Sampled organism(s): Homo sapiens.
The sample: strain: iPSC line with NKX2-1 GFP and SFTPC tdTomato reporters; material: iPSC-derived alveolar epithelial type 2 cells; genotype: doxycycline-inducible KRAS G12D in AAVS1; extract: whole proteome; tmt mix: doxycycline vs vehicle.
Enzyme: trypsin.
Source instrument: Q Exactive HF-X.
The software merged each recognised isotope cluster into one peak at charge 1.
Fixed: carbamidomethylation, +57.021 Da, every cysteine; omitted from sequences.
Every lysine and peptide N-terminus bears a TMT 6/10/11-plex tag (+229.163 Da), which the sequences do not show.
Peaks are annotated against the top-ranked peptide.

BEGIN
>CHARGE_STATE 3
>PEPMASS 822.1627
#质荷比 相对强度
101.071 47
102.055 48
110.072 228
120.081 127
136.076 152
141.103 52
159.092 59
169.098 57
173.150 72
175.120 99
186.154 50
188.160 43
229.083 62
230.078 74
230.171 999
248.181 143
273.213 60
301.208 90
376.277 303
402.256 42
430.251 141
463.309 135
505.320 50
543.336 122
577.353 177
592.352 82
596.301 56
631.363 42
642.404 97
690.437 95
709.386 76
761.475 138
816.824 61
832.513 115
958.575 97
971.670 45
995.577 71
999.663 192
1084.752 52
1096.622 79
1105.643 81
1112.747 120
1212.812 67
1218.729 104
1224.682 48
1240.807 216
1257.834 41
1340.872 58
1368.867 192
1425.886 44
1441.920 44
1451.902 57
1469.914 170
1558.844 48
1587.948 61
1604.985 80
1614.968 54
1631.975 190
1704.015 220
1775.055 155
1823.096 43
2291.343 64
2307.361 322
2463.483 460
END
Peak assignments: y1+ +K = 376.277, y2+ +S = 463.309, y3+ +N = 577.353, y4+ +L = 690.437, y5+ +A = 761.475, y6+ +A = 832.513, y7+ +Y = 995.577, y8+ +T = 1096.622, y9+ +Q = 1224.682, y12+ +KLQ = 1823.096, b1+ +A = 301.208, b2+ +E = 430.251, b3+ +L = 543.336, b4+ +V = 642.404, b5+ +K = 999.663, b6+ +L = 1112.747, b7+ +Q = 1240.807, b8+ +Q = 1368.867, b9+ +T = 1469.914, b11+ +YA = 1704.015, b12+ +A = 1775.055, b9-H2O+ = 1451.902, b10-H2O+ = 1614.968, a1+ = 273.213, a2+ = 402.256, a5+ = 971.670, a6+ = 1084.752, a7+ = 1212.812, a8+ = 1340.872, a9+ = 1441.920, imm Q = 101.071, imm E = 102.055, imm Y = 136.076, cleaved tag = 230.171
Ranked matches:
- AELVKLQQTYAALNSK (confidence 99%)
PTMs: only the fixed ones
Formula: C103[13C]12H193N24[15N]3O31
Error: -0.3 ppm
Intensity explained: 61%
Bonds covered: 15 of 15
From protein: Ras GTPase-activating-like protein IQGAP1 (IQGAP1, P46940)
Protein positions: 1501-1516
Protein's organism: Homo sapiens